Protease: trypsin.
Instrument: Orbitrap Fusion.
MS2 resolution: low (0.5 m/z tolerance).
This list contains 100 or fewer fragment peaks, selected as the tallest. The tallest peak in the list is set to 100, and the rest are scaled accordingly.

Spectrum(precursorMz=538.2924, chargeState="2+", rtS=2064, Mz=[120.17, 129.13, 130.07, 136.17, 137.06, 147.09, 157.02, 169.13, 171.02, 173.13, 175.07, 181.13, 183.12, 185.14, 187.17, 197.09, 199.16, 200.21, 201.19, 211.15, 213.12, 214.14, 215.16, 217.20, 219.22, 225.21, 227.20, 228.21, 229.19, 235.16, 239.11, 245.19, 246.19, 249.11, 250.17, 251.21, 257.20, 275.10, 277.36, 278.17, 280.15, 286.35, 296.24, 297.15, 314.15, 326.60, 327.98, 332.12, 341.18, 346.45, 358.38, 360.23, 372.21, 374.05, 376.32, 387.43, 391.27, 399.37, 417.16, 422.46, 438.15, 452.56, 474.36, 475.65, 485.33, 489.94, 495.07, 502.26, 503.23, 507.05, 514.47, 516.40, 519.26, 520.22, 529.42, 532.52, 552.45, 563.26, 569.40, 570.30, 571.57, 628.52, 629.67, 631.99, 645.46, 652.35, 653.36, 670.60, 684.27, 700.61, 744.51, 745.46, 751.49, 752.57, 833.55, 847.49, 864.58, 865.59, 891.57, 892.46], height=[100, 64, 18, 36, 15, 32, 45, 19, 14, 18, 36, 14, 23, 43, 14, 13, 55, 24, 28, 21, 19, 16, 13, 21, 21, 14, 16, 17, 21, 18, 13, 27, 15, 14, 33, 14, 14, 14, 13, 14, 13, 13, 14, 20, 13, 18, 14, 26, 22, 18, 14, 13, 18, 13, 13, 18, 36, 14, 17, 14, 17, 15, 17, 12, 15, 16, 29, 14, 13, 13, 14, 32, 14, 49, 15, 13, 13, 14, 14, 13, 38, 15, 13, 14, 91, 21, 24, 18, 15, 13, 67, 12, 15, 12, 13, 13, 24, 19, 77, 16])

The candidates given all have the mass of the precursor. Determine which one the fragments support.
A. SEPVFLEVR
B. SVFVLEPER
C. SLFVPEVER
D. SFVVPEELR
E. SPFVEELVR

SPFVEELVR, labeled E.

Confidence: 0.99
Assigned peaks: 120.17 [Imm-F], 157.02 [a2+], 175.07 [y1+], 185.14 [b2+], 257.20 [y2-NH3+], 387.43 [y3+], 516.40 [y4+], 529.42 [p-H2O++], 645.46 [y5+], 744.51 [y6+], 745.46 [y6+ isotope], 891.57 [y7+], 892.46 [y7+ isotope]